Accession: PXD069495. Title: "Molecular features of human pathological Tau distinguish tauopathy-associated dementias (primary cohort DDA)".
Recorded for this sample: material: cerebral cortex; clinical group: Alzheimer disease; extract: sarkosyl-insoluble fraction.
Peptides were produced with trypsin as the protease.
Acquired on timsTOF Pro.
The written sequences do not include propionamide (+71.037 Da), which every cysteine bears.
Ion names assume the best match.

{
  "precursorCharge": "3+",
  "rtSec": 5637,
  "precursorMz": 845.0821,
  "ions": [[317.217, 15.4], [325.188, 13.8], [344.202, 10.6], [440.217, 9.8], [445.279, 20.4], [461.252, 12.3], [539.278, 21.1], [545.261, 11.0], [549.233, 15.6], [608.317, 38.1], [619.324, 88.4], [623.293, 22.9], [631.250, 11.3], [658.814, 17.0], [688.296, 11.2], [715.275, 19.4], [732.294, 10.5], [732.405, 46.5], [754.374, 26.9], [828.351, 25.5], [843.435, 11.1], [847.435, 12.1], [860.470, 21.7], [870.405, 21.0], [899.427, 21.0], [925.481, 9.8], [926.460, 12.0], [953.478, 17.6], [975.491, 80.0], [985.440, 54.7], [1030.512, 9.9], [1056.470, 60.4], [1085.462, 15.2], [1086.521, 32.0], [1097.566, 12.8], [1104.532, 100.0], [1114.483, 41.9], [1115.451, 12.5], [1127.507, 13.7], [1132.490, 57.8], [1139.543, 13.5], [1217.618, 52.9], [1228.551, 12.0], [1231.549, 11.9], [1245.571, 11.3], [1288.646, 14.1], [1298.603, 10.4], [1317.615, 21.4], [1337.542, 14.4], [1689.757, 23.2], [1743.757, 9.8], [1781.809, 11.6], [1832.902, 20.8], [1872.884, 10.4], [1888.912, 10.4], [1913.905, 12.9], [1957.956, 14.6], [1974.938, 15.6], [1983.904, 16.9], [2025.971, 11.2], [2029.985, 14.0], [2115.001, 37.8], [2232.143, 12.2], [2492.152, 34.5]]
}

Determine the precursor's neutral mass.
The calculation (m/z − 1.00728) × 3 returns 2532.224 Da.

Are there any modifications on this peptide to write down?
No modification to report.

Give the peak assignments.
317.217 is y3 +GLK; 445.279 is y4 +Q; 619.324 is y5 +C; 732.405 is y6 +I; 860.470 is y7 +Q; 975.491 is y8 +D; 1104.532 is y9 +E; 1217.618 is y10 +I; 1288.646 is y11 +A; 631.250 is b5; 732.294 is b6 +T; 1132.490 is b10; 1245.571 is b11 +I; 843.435 is y7-NH3; 1086.521 is y9-H2O; 2115.001 is y19-NH3; 715.275 is b6-NH3; 828.351 is b7-NH3; 985.440 is b9-H2O; 1114.483 is b10-H2O; 1115.451 is b10-NH3; 1228.551 is b11-NH3; 1298.603 is b12-H2O

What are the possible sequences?
WNTDNTLGTEIAIEDQICQGLK (prob. 99%)
Apparently also in the isolation window: MVIPGGIDVNTYLQKPSQGM[+15.9949]TAADDFFQGTR, 4+, precursor 844.17. Ions: 344.202 is b3; 608.317 is y5; 870.405 is y7; 1056.470 is y9; 1097.566 is b11; 1127.507 is y10; 2492.152 is y22